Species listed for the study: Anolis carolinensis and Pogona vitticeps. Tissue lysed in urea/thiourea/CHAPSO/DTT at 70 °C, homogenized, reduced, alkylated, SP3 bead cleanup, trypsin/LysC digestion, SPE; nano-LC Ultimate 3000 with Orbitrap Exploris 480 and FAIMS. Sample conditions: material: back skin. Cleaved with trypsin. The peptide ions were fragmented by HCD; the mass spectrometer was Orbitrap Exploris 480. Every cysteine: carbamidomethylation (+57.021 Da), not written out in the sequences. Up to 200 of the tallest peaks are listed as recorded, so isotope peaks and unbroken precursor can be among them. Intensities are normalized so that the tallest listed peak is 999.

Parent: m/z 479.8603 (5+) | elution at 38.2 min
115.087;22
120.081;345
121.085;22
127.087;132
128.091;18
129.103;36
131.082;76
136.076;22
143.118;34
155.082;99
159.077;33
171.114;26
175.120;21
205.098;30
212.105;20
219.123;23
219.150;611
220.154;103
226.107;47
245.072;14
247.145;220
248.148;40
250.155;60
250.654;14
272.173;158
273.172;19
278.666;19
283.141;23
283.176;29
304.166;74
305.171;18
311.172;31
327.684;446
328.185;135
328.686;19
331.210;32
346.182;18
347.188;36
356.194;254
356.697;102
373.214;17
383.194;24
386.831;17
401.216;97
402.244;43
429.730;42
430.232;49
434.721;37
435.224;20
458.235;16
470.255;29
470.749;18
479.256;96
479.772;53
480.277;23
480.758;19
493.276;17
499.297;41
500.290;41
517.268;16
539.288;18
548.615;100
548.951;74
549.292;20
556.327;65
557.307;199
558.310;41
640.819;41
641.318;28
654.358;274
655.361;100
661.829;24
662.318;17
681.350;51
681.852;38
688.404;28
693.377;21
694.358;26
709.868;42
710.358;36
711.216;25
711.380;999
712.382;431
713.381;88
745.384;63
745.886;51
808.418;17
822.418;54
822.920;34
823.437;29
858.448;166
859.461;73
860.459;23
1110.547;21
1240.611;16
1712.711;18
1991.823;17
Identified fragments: y1 +R 175.120; y3 +GV 331.210; y4 +A 402.244; y5 +P 499.297; y5(2+) 250.155; y6 +G 556.327; y6(2+) 278.666; b2 +GP 155.082; b4 +AG 283.141; b17(2+) 745.384; b19(2+) +PG 822.418; b19(3+) 548.615; y6-NH3 539.288; b11-H2O(2+) 430.232; a2 127.087; a2 M+1 128.091; y5(2+) M+1 250.654; b19(3+) M+1 548.951; b17(2+) M+1 745.886; b19(2+) M+1 822.920
Match: GPAGPSGPAGKDGRNGLPGPVGPAGVR
Probability correct: 0.90
Not ruled out: none
Modified residues: none; Molecular formula: C102H167N35O32; Monoisotopic mass: 2394.2516 Da; Matched intensity: 13%; Cleavages seen: 9 of 26; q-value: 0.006; Measured neutral mass: 2394.265 Da; Order not fixed by the main ion series: G1-P2, A3-G4, P5-L17, P18-G19, P20-V21, G25-V26